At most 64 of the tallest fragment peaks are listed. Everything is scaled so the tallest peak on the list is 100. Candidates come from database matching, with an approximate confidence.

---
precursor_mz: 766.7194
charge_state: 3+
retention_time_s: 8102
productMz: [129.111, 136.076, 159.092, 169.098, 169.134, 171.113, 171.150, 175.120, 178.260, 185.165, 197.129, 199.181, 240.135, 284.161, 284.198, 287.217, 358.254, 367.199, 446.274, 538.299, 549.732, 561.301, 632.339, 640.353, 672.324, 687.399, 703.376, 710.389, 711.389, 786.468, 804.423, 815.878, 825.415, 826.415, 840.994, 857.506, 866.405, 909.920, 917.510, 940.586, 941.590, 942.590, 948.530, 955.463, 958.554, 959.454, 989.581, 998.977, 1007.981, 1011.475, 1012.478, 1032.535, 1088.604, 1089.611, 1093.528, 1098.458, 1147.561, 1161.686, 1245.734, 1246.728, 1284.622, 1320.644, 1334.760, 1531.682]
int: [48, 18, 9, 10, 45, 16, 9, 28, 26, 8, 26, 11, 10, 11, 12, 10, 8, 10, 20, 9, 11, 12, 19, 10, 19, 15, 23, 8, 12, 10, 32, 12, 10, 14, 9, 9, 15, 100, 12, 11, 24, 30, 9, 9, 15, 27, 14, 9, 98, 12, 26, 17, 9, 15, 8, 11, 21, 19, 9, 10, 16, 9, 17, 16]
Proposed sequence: LGLPVSTVSC[Carbamidomethyl]HDDLTAADLTGR [confident]
Mods: carbamidomethylation on C10 | Formula: C96H160N28O35S | Explained intensity: 52% | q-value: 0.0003 | Protein: Nitric-oxide reductase protein (norQ, Q2JYD0) | Protein positions: 59-80 | Organism: Rhizobium etli
Fragment ions: [(169.134, "int PV-CO"), (171.113, "b2"), (175.120, "y1"), (197.129, "int PV"), (284.161, "int PVS"), (284.198, "b3"), (446.274, "y4"), (561.301, "y5"), (632.339, "y6"), (672.324, "y19 3+"), (703.376, "y7"), (804.423, "y8"), (815.878, "y15 2+"), (866.405, "y16 2+"), (909.920, "y17 2+"), (917.510, "y9"), (959.454, "y18 2+"), (998.977, "y19-H2O 2+"), (1007.981, "y19 2+"), (1032.535, "y10"), (1147.561, "y11"), (1284.622, "y12"), (1531.682, "y14")]

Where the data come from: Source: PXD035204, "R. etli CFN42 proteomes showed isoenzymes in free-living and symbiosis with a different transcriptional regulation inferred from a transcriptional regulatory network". The sample under study is from Rhizobium etli CFN 42. Conditions of this sample: strain: CFN42; material: free-living cells; setting: free-living culture; time: 6 h growth; medium: minimal medium with ammonium chloride and succinate. Cleavage enzyme: trypsin. Mass spectrometer LTQ, fragmentation HCD.